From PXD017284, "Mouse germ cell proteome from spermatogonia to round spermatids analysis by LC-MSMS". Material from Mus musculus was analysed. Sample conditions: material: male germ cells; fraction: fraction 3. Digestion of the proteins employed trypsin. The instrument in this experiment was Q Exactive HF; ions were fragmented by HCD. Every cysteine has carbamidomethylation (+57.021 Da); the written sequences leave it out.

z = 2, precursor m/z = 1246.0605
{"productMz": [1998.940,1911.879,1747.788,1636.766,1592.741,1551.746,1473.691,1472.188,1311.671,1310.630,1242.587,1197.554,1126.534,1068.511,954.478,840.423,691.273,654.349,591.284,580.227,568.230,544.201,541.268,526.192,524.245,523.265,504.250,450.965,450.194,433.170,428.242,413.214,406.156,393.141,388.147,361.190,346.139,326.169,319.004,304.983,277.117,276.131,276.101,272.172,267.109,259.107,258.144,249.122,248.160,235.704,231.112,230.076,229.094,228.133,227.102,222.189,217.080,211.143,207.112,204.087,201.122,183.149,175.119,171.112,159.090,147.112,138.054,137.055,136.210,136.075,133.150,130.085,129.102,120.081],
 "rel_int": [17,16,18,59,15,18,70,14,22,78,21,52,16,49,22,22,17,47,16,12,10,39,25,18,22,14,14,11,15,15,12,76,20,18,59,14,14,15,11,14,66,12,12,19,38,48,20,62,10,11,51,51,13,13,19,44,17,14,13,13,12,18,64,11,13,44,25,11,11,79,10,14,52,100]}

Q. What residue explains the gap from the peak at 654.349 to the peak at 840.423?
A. Peak-to-peak difference 186.074; matches tryptophan (W), residue mass 186.079.

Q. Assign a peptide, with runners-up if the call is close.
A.
1. EFESSFQYYLENNWLQHEK (0.99)

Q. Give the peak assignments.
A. imm. F = 120.081, y1-H2O = 129.102, y1-NH3 = 130.085, imm. Y = 136.075, y1 = 147.112, imm. W = 159.090, internal ES = 217.080, a2 = 249.122, y2-H2O = 258.144, b2-H2O = 259.107, internal HE = 267.109, internal FQ = 276.131, b2 = 277.117, b3-H2O = 388.147, b3 = 406.156, y3 = 413.214, internal SSFQ = 450.194, y4-H2O = 523.265, y4-NH3 = 524.245, y4 = 541.268, b5 = 580.227, y5 = 654.349, y6 = 840.423, y7 = 954.478, y8 = 1068.511, y9 = 1197.554, y10 = 1310.630, y11 = 1473.691, y12 = 1636.766, y13-NH3 = 1747.788, y14 = 1911.879, y15 = 1998.940

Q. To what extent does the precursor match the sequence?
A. Referenced to the computed m/z of 1246.0637, the error is -2.6 ppm.